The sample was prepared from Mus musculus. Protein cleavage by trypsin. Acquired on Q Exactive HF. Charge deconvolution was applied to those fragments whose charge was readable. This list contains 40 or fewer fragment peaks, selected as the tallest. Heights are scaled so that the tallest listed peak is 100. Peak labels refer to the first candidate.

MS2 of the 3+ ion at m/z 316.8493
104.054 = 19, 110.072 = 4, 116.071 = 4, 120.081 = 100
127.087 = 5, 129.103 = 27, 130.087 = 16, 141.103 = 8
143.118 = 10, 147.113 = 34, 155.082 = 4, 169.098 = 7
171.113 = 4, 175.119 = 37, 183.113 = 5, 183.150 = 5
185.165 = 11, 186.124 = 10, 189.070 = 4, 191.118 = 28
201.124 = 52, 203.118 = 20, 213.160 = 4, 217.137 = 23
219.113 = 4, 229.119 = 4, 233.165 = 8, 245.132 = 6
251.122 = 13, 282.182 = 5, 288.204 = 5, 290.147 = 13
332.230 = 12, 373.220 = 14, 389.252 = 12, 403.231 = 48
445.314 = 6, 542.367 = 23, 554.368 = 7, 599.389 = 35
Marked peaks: 104.054 immonium M; 120.081 immonium F; 127.087 internal-GP-CO; 129.103 y1-H2O; 130.087 y1-NH3; 147.113 y1; 155.082 internal-GP; 189.070 internal-MG; 191.118 a2; 219.113 b2; 332.230 y2; 445.314 y3; 542.367 y4; 599.389 y5
Suggested sequence: AFMGPLK(cam)K (90%)
Mods: carbamidomethylation on K7
Molecular formula: C44H73N11O10S
Matched intensity: 48%
Bonds covered: 6 of 7
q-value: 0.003
Organism: Mus musculus
Neutral mass: 947.526 Da
Order taken from the database: A1-F2